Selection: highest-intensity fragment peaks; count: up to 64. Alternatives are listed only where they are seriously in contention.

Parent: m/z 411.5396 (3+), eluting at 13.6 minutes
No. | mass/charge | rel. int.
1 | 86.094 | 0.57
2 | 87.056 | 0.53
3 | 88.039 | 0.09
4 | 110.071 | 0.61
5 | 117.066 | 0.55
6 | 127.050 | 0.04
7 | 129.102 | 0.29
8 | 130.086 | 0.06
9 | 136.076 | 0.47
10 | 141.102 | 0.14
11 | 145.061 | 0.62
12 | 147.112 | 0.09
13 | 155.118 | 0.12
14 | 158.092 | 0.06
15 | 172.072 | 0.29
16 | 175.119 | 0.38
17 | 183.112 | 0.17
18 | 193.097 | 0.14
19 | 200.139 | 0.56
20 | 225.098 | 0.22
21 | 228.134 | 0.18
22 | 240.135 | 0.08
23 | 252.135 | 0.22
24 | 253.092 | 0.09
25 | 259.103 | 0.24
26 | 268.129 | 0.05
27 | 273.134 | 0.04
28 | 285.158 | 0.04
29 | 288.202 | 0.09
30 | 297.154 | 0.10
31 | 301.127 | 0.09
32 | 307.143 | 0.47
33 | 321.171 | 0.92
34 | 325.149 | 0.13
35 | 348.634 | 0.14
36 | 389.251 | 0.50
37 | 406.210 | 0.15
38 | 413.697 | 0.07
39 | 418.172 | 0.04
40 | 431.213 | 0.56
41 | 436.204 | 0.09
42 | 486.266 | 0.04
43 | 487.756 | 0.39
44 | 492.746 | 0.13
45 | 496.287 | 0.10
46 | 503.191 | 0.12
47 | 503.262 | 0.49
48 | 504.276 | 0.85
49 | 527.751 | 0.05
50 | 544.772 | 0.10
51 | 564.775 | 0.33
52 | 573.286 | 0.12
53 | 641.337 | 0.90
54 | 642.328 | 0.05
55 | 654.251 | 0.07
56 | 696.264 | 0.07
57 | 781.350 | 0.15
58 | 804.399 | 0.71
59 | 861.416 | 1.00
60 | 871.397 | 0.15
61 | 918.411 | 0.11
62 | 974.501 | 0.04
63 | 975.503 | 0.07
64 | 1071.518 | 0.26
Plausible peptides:
1. SGNLGYHDTLR | confident, 99%
Error: +2.0 ppm; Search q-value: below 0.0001; Measured neutral mass: 1231.597 Da; Stretches of unproven order: none
What each peak is: 861.42 y7+, 321.17 y5++, 641.34 y5+, 504.28 y4+, 804.40 y6+, 145.06 b2+, 110.07 immonium H, 86.09 immonium L/I, 431.21 y7++, 200.14 internal NL-CO, 117.07 a2+, 87.06 immonium N, 389.25 y3+, 136.08 immonium Y, 487.76 y8++, 175.12 y1+, 564.78 y10-NH3++, 172.07 internal GN, 1071.52 y9-NH3+, 259.10 b3+, 225.10 internal HD-CO, 228.13 internal NL, 573.29 y10++, 544.77 y9++, 88.04 immonium D, 288.20 y2+, 253.09 internal HD, 301.13 internal YH, 158.09 y1-NH3+, 974.50 y8+, 285.16 internal GNL, 127.05 b2-H2O+, 273.13 internal YH-CO, 486.27 y4-H2O+

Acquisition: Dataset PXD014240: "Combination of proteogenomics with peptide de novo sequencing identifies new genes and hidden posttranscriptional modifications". Species sampled: Sordaria macrospora. Recorded for this sample: strain: R19027 (wild type); genotype: wild type; genome: PRJNA391581; material: mycelium; time: 7 days; medium: BMM liquid medium; method: trypsin digestion, pH 8. Proteins were proteolysed with trypsin.